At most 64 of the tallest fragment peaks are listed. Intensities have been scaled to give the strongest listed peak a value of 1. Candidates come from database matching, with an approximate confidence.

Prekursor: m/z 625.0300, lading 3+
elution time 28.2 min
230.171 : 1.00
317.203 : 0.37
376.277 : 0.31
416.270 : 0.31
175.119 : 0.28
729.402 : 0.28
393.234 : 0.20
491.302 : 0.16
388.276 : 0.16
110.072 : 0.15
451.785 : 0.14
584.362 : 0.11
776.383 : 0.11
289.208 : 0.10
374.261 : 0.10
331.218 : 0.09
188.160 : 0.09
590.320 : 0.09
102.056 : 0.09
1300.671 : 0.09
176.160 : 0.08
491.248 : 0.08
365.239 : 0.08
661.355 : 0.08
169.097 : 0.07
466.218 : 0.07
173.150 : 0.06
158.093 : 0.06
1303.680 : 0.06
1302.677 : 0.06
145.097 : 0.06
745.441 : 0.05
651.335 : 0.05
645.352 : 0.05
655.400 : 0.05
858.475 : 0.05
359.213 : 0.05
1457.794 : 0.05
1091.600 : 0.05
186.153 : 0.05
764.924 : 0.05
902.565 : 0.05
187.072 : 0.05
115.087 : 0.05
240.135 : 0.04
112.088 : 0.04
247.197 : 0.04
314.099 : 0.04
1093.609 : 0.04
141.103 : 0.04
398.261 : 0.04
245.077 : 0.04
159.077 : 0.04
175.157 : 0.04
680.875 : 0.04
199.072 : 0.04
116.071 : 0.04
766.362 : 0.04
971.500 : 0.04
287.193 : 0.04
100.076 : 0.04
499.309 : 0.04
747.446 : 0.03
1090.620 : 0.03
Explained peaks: y1 (175.119) | y6 (902.565) | y6^2 (451.785) | y11^2 (645.352) | y12^2 (680.875) | b1 (317.203) | b2 (416.270) | b4 (584.362) | b5 (655.400) | b9 (971.500) | b11 (1457.794) | b11^2 (729.402) | b12^2 (764.924) | y1-NH3 (158.093) | b2-H2O (398.261) | a1 (289.208) | a2 (388.276) | int. PAA (240.135) | immonium E (102.056) | immonium R-NH3 (112.088) | whole tag (230.171)
Candidate: [+229.1629]-SVPAASGGDK[+229.1629]EAVAR
Estimated confidence: strong
Formula: C74[13C]8H139N21[15N]2O26
Theoretical neutral mass: 1872.0471 Da
Matched intensity: 52%
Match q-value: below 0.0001
Source protein: Neurabin-2 (Ppp1r9b, Q6R891)
Species: Mus musculus
Precursor neutral mass: 1872.068 Da

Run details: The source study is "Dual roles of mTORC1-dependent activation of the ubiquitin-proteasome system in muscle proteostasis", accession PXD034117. Species sampled: Mus musculus. Experimental condition: material: skeletal muscle. The sample was digested using trypsin. Spectrometer: Q Exactive HF.